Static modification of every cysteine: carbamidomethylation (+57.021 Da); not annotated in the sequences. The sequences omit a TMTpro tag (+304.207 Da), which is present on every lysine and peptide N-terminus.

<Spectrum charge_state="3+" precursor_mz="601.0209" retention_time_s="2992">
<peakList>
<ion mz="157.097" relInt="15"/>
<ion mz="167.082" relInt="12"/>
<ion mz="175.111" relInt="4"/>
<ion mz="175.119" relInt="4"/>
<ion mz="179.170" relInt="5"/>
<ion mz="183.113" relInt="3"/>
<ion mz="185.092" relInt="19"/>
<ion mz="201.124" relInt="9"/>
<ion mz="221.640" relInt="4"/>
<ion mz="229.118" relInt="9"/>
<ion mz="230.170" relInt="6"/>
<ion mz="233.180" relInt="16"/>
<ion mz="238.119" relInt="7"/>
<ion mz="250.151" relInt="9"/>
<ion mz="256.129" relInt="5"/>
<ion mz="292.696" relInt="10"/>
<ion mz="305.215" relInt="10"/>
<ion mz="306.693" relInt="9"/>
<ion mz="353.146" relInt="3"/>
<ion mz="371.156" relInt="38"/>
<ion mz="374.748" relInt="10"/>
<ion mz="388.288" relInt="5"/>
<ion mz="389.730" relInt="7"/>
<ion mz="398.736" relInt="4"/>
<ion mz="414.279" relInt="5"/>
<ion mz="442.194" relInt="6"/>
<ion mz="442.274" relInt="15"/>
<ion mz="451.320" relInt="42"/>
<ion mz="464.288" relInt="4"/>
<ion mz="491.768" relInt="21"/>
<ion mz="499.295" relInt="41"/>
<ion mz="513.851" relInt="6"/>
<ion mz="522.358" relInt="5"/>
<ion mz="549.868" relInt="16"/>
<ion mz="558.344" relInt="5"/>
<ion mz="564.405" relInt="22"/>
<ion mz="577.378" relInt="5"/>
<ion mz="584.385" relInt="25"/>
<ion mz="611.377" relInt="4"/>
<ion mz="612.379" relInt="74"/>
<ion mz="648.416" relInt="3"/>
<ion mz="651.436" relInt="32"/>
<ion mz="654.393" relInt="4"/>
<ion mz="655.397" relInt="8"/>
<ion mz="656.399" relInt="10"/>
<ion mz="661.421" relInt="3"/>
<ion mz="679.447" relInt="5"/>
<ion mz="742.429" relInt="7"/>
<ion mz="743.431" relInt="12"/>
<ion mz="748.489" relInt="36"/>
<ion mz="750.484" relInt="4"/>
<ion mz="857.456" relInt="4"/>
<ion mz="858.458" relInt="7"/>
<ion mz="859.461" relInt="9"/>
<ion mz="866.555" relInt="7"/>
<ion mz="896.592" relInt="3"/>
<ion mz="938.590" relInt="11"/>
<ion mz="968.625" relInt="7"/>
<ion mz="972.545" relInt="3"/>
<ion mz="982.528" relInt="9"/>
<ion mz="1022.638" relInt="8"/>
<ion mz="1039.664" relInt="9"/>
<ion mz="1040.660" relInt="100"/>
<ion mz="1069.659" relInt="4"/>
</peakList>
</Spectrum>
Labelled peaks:
451.320: y1 +K
564.405: y2 +L
651.436: y3 +S
748.489: y4 +P
374.748: y4(2+)
442.274: b1 +H
221.640: b1(2+)
499.295: b2 +G
250.151: b2(2+)
612.379: b3 +L
306.693: b3(2+)
398.736: b5(2+) +PS
982.528: b7 +AD
491.768: b7(2+)
389.730: b5-H2O(2+)
414.279: a1
584.385: a3
157.097: internal PS-CO
167.082: internal PS-H2O
183.113: internal SL-H2O
185.092: internal PS
201.124: internal SL
238.119: internal PSA-H2O
256.129: internal PSA
371.156: internal PSAD
442.194: internal PSADA
305.215: tag ion
Rank 1: HGLPSADAPSLK (0.99)
Mass error: +1.0 ppm | Explained intensity: 59% | Bonds covered: 9 of 11 | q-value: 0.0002 | Measured neutral mass: 1800.041 Da

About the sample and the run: Conditions of this sample: organism: Homo sapiens; influenza A virus; strain: A549; material: cells; fraction: F13. Enzyme used for proteolysis: trypsin. MS/MS fragmentation: HCD.